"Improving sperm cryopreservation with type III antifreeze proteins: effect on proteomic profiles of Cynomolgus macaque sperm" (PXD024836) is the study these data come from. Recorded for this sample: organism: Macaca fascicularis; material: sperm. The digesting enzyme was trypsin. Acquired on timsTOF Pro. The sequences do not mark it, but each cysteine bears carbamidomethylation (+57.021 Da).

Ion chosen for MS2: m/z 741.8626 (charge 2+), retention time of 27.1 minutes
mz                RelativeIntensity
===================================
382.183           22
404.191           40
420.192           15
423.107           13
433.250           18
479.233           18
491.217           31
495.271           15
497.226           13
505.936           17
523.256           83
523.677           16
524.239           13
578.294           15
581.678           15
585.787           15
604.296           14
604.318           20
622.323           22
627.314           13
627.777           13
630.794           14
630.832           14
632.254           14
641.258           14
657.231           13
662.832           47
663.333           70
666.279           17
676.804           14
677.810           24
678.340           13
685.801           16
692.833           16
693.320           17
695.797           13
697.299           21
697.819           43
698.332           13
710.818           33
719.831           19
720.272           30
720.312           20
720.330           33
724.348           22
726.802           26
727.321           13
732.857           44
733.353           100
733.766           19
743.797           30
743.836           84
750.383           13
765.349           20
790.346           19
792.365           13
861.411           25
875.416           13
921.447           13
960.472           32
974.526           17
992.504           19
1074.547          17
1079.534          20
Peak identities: y3 +PCK (404.191), y4 +S (491.217), y6 +EL (733.353), y7 +Q (861.411), y8 +V (960.472), y11++ +HNI (662.832), b5 (523.256), b6 +V (622.323), b7 +Q (750.383), b9 +EL (992.504), b10 +S (1079.534), y10-NH3++ (585.787), b6-H2O (604.318), parent-H2O++ (732.857), y11++ isotope (663.333)
Candidates, best first:
#1 TGHNIVQELSPCK (99%)
PTMs: only the fixed ones
Elemental formula: C62H103N19O21S
Precursor error: -12.8 ppm
Matched intensity: 38%
Cleavages seen: 6 of 12
Neutral mass: 1481.711 Da